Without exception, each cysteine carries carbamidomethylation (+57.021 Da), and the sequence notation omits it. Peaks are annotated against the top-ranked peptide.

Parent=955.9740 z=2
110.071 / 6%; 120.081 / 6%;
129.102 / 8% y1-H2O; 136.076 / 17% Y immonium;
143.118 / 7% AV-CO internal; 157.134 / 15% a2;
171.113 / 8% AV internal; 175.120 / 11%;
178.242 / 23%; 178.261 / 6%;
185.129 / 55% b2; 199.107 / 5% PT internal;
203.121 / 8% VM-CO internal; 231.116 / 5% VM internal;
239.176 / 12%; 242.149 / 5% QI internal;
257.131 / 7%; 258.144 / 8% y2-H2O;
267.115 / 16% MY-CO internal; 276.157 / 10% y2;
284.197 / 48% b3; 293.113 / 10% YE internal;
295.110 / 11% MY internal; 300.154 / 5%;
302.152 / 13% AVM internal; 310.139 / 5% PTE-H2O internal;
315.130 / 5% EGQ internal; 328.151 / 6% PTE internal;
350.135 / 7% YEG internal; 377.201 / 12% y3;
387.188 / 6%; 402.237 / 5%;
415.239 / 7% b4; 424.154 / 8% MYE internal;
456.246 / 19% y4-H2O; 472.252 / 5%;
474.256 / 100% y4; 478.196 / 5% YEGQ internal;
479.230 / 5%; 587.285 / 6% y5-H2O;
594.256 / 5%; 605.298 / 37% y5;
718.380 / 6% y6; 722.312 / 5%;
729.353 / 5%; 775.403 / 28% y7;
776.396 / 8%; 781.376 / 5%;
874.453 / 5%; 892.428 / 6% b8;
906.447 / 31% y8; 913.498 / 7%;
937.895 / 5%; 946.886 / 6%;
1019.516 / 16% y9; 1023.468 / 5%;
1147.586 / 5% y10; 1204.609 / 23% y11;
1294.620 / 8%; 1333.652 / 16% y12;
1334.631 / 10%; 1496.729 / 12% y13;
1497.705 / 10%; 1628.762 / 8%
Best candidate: IAVMYEGQIMGLMPTEK [confident, 99%]
Formula: C84H139N19O25S3 | Theoretical neutral mass: 1909.9352 Da | Cleavages seen: 14 of 16 | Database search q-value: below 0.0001

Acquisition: Taxon: Moorella thermoacetica ATCC 39073. Sample conditions: strain: ATCC 39073. Peptides were produced with trypsin as the protease. For these measurements the instrument was Orbitrap Fusion Lumos and fragmentation was done by HCD.